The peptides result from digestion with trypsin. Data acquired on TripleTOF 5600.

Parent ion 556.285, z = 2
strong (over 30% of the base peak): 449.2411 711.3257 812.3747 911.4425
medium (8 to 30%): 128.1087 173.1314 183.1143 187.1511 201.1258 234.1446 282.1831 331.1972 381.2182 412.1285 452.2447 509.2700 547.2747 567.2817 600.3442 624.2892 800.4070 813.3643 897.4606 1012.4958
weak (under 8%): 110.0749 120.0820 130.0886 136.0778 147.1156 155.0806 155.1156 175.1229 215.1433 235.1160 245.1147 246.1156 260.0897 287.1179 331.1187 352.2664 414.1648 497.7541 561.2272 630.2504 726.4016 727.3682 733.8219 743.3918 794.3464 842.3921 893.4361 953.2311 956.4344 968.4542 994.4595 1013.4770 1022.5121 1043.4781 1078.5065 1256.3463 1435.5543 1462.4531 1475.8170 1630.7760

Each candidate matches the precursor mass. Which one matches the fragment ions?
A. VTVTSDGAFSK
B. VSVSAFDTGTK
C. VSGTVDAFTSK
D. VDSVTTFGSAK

VTVTSDGAFSK, listed as A. Matched fragment ions of the b and y series: 11 for A, 2 for B, 3 for C and 5 for D.

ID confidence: secure
Fragment assignments:
- imm(F), 120.0820
- y1-NH3, 130.0886
- y1, 147.1156
- a2, 173.1314
- b2-H2O, 183.1143
- b2, 201.1258
- y2, 234.1446
- b3-H2O, 282.1831
- y3, 381.2182
- y4, 452.2447
- y10-H2O 2+, 497.7541
- y5, 509.2700
- precursor-H2O 2+, 547.2747
- y6, 624.2892
- y7, 711.3257
- y8, 812.3747
- y9-H2O, 893.4361
- y9, 911.4425
- y10, 1012.4958